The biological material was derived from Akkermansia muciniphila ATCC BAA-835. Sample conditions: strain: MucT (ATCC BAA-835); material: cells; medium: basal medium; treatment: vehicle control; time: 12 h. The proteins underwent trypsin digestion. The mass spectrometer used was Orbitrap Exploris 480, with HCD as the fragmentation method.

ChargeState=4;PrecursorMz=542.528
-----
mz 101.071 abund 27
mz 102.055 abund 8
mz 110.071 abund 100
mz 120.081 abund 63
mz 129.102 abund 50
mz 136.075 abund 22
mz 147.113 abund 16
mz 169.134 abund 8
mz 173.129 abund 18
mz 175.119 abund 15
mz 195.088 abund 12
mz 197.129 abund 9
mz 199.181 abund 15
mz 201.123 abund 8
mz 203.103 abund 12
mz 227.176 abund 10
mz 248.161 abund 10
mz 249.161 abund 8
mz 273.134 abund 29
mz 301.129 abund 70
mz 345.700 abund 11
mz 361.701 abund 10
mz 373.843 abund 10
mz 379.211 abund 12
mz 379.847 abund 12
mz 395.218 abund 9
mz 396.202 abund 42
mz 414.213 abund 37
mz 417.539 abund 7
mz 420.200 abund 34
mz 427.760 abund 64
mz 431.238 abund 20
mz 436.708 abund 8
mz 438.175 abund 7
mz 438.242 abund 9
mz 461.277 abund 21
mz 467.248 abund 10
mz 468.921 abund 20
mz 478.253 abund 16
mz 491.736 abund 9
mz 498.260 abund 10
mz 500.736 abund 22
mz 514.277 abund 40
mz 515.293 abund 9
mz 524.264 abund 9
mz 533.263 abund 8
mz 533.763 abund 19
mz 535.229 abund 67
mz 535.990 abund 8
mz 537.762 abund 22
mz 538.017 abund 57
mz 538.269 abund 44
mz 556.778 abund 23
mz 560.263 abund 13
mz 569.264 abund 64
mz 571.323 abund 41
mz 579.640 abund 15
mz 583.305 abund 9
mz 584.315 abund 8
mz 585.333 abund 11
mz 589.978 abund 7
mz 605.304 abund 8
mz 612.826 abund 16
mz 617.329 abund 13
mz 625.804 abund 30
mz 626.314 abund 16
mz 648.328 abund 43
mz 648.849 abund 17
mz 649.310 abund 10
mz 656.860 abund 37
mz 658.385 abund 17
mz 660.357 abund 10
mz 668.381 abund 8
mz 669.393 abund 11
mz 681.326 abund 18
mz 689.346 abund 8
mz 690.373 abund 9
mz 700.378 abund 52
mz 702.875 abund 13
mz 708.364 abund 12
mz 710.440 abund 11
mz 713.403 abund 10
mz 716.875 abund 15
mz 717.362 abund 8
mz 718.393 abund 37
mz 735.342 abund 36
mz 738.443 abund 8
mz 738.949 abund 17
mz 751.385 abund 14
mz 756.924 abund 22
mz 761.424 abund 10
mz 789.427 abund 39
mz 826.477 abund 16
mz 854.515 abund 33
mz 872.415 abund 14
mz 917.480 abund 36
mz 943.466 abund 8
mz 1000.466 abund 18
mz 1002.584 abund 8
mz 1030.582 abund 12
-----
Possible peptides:
#1 TARLEFAQLHGAHSLDC[+71.0371]AR - fair, 75%
Peak labels: {"Imm-Q": 101.071, "Imm-E": 102.055, "Imm-H": 110.071, "Imm-F": 120.081, "int. SL-CO": 173.129, "y1": 175.119, "int. HG": 195.088, "int. SL": 201.123, "int. QLH": 379.211, "y10+++": 379.847, "b7++": 395.218, "y11+++": 417.539, "y3": 420.200, "y7++": 436.708, "b13+++": 478.253, "y9-H2O++": 491.736, "y9++": 500.736, "y4": 535.229, "parent-H2O++++": 538.017, "parent-NH3++++": 538.269, "y10-H2O++": 560.263, "y10++": 569.264, "b5": 571.323, "b16+++": 583.305, "b10++": 584.315, "b11++": 612.826, "y11++": 625.804, "y12-NH3++": 681.326, "y18+++": 689.346, "b6-H2O": 700.378, "b13-NH3++": 708.364, "b13++": 716.875, "b6": 718.393, "y6": 735.342, "b14-H2O++": 751.385, "b7": 789.427, "y7": 872.415, "b8": 917.480, "y9": 1000.466, "b9": 1030.582}